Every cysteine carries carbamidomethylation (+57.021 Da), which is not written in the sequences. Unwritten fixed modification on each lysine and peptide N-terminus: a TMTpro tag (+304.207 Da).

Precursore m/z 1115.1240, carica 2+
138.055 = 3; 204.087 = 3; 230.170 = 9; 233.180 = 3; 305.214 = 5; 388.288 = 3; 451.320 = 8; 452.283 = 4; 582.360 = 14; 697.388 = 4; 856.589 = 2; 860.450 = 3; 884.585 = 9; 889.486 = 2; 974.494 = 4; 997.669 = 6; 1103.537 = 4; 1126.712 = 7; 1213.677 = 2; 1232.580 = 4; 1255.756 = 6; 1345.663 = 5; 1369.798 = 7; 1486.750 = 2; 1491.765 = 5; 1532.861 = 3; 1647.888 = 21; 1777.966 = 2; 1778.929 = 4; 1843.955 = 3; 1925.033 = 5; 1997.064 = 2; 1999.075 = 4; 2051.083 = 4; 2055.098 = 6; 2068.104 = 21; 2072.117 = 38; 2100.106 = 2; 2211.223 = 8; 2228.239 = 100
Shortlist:
1. FKLEENYDMK [0.99]
PTMs: only the fixed ones
Precursor error: +0.1 ppm
Intensity explained: 36%
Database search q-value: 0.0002
Source protein: Serpin B6 (Serpinb6a, A0ABK0LM84)
Protein positions: 340-349
Protein's organism: Rattus norvegicus
Neutral mass: 2228.233 Da
Order not shown by the fragments: none
Peak assignments:
m/z 305.214: cleaved tag
m/z 451.320: y1
m/z 452.283: b1
m/z 582.360: y2
m/z 697.388: y3
m/z 856.589: a2
m/z 860.450: y4
m/z 884.585: b2
m/z 889.486: y9 2+
m/z 974.494: y5
m/z 997.669: b3
m/z 1103.537: y6
m/z 1126.712: b4
m/z 1232.580: y7
m/z 1255.756: b5
m/z 1345.663: y8
m/z 1369.798: b6
m/z 1532.861: b7
m/z 1647.888: b8
m/z 1777.966: y9
m/z 1778.929: b9

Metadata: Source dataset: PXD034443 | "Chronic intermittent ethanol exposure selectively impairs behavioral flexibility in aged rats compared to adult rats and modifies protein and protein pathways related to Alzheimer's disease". The origin of the sample is Rattus norvegicus. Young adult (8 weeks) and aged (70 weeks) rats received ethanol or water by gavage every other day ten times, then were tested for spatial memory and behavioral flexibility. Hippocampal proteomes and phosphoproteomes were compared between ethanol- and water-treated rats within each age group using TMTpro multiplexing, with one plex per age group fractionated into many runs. Sample conditions: material: hippocampus; time: young adult (8 weeks old at start); tmt mix: ethanol gavage and water gavage rats; fraction: 9. The digestion used trypsin. Tandem mass spectra were obtained on Q Exactive HF.